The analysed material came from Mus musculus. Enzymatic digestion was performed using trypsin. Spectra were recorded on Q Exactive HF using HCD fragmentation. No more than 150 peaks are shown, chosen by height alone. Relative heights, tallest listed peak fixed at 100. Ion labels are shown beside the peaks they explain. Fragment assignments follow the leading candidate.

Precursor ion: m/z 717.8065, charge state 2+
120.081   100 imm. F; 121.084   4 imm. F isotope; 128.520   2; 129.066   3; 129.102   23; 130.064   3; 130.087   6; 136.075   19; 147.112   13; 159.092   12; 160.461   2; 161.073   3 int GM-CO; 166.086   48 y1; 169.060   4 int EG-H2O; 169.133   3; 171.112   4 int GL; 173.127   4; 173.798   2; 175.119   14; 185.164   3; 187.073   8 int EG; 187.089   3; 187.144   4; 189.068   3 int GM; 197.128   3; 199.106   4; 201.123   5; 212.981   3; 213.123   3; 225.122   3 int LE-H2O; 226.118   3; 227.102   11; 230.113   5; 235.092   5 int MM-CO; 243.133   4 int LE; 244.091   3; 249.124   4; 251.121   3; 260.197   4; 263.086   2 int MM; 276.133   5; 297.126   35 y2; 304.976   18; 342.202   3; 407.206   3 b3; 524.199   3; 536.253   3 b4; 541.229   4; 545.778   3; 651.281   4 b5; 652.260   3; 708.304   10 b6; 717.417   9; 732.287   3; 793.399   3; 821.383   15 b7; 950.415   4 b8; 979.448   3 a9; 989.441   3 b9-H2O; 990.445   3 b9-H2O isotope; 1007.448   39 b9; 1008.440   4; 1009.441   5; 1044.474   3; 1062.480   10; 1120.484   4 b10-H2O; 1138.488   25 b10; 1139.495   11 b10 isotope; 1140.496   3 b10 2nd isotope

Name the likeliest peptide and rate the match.
#1 KFMEDGLEGMMF (0.99)

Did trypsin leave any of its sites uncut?
Missed after K1; count 1.